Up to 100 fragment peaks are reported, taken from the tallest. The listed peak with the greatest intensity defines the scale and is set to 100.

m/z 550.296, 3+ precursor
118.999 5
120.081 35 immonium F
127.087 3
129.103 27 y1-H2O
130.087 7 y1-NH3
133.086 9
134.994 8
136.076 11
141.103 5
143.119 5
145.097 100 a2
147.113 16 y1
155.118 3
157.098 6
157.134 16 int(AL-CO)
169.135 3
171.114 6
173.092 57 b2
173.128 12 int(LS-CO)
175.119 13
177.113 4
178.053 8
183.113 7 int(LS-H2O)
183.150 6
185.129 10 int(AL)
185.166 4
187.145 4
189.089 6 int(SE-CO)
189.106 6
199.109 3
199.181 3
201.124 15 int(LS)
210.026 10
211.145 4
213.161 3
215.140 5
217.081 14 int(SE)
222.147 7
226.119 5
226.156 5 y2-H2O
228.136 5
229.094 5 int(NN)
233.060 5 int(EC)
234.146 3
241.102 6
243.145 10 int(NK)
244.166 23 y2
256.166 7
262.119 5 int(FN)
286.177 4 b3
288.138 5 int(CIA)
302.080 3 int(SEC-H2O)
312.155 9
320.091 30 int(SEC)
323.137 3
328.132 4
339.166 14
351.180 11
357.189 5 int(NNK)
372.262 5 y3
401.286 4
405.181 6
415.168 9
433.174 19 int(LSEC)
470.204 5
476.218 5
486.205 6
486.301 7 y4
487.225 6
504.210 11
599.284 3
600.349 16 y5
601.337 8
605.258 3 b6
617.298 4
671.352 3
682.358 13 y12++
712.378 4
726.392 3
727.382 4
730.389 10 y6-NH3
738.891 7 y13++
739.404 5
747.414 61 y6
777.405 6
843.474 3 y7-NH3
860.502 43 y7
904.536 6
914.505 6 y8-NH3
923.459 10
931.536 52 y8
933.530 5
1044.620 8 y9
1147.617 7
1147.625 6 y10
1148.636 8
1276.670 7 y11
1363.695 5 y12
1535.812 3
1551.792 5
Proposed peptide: TALSECIAIFNNKPK
Conf.: very high, 99%
Modified residues: none | Formula: C73H121N19O22S | Matched intensity: 66% | Cleavages seen: 13 of 14 | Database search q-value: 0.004 | Source protein: ADP-ribosylation factor guanine nucleotide-exchange factor SEC7 (SEC7, P11075) | Protein positions: 829-843 | Organism: Saccharomyces cerevisiae | Residues the ladder does not order: T1-A2

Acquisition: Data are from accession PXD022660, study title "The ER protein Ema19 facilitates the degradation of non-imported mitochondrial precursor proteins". The study covers Chlamydomonas reinhardtii and Saccharomyces cerevisiae. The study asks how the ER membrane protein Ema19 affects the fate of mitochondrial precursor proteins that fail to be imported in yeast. Conditions of this sample: material: cell lysate; medium: full medium with 2% glucose; extract: GFP-Trap co-immunoprecipitation, on-bead tryptic digest. The enzyme used for digestion was trypsin. Instrument | Q Exactive HF. Processing: isotope clusters collapsed and converted to charge 1; other peaks left as measured.